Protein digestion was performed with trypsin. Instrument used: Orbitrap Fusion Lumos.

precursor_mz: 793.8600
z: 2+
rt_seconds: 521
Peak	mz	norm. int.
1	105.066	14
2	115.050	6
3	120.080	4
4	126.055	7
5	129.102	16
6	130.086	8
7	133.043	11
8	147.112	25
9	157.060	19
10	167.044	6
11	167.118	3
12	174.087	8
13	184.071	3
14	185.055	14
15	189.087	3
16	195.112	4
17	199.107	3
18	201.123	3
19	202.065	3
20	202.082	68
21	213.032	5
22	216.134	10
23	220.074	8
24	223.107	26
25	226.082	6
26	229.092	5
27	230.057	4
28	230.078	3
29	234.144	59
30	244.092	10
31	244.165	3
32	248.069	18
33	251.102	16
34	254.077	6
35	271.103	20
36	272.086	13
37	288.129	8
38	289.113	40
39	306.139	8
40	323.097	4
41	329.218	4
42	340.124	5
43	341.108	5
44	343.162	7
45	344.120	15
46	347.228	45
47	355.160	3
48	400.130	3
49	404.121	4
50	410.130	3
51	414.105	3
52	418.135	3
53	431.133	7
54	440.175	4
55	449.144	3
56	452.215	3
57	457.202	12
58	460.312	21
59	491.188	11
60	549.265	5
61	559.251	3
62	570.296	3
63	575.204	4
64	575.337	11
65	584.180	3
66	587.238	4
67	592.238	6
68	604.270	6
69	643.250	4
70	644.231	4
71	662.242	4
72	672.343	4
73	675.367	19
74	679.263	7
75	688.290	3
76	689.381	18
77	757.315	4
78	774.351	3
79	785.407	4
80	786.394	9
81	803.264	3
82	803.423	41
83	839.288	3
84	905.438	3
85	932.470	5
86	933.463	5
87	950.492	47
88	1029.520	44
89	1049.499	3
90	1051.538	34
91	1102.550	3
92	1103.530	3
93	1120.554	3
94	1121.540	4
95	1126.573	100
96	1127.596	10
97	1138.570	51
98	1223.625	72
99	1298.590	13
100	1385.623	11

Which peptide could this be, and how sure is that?
SNSC[+57.0215]STFNNDILSK
Estimated confidence: almost certain, 99%

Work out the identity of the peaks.
120.08 is imm. F, 129.10 is y1-H2O+, 130.09 is y1-NH3+, 133.04 is imm. C(cam), 147.11 is y1+, 174.09 is a2+, 184.07 is b2-H2O+, 185.06 is b2-NH3+, 189.09 is internal ST, 201.12 is internal LS, 202.08 is b2+, 216.13 is y2-H2O+, 220.07 is internal SC[+57.0215]-CO, 229.09 is internal NN, 230.06 is internal SC[+57.0215]-H2O, 230.08 is internal ND, 234.14 is y2+, 248.07 is internal SC[+57.0215], 271.10 is b3-H2O+, 272.09 is b3-NH3+, 289.11 is b3+, 329.22 is y3-H2O+, 343.16 is internal NDI, 344.12 is internal NND, 347.23 is y3+, 431.13 is b4-H2O+, 449.14 is b4+, 457.20 is internal NNDI, 460.31 is y4+, 491.19 is internal FNND, 575.34 is y5+, 689.38 is y6+, 785.41 is y7-H2O+, 786.39 is y7-NH3+, 803.42 is y7+, 933.46 is y8-NH3+, 950.49 is y8+, 1051.54 is y9+, 1120.55 is y10-H2O+, 1121.54 is y10-NH3+, 1138.57 is y10+, 1298.59 is y11+, 1385.62 is y12+
Further peaks fit a co-eluting peptide: SYLPPPEQPSSGSLK [z=2] - 251.10 is b2+, 675.37 is y7+, 932.47 is y9+, 1029.52 is y10+, 1126.57 is y11+, 1223.63 is y12+